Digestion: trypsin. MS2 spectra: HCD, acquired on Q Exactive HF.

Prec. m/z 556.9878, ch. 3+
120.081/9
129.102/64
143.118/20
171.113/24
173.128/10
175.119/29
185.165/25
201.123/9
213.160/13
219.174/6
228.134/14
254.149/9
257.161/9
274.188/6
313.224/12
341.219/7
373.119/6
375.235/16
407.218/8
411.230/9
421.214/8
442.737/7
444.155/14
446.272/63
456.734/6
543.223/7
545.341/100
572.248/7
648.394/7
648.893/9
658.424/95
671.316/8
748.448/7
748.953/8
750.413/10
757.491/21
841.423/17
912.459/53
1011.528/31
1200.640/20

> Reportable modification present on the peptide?
Yes, the peptide is modified: carbamidomethylation on C8.

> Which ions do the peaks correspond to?
143.118 a2+
171.113 b2+
173.128 TV-CO internal
175.119 y1+
185.165 VI-CO internal
201.123 TV internal
213.160 VI internal
228.134 b3+
257.161 y2-NH3+
274.188 y2+
313.224 a4+
341.219 b4+
373.119 PDC[+57.0215] internal
375.235 y3+
421.214 b8++
444.155 PDC[+57.0215]A internal
446.272 y4+
456.734 b9++
543.223 PDC[+57.0215]AV internal
545.341 y5+
658.424 y6+
757.491 y7+
841.423 b8+
912.459 b9+
1011.528 b10+
1200.640 y11+

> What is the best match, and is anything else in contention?
- LGGLKPDC[+57.0215]AVIVATVR (confidence 99%)